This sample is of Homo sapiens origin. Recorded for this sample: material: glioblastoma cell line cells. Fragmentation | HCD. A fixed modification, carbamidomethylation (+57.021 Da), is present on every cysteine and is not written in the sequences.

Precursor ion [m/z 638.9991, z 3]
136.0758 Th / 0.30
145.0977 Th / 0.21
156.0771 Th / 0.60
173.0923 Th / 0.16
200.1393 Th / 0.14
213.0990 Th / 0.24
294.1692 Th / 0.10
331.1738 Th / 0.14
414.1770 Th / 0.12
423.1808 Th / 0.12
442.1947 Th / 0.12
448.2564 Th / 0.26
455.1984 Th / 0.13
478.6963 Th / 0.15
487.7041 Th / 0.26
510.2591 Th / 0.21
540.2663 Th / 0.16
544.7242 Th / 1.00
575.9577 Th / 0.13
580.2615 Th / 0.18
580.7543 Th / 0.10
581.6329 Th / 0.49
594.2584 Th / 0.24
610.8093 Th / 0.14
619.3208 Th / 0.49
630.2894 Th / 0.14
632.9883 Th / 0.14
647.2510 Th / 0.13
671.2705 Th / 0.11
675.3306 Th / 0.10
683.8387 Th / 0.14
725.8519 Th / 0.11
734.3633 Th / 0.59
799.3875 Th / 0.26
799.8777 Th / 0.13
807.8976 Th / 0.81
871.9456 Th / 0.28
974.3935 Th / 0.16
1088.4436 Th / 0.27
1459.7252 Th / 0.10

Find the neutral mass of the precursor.
Computed: 1913.975 Da. Method: (m/z − 1.00728) × 3.

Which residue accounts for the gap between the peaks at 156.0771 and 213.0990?
Subtraction gives 57.0219, which matches the residue mass of glycine (G) (57.0215).

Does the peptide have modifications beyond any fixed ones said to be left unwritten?
No reportable modification.

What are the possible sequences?
TAKFTEPSRILSEGANGH [confident]

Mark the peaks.
145.0977 a2+; 156.0771 y1+; 173.0923 b2+; 200.1393 int AK; 213.0990 y2+; 448.2564 b4+; 455.1984 y5+; 581.6329 y16+++; 610.8093 y12-NH3++; 619.3208 y12++; 632.9883 precursor-H2O+++; 671.2705 y7+; 675.3306 y13-NH3++; 683.8387 y13++; 725.8519 y14-NH3++; 734.3633 y14++; 799.3875 y15-NH3++; 807.8976 y15++; 871.9456 y16++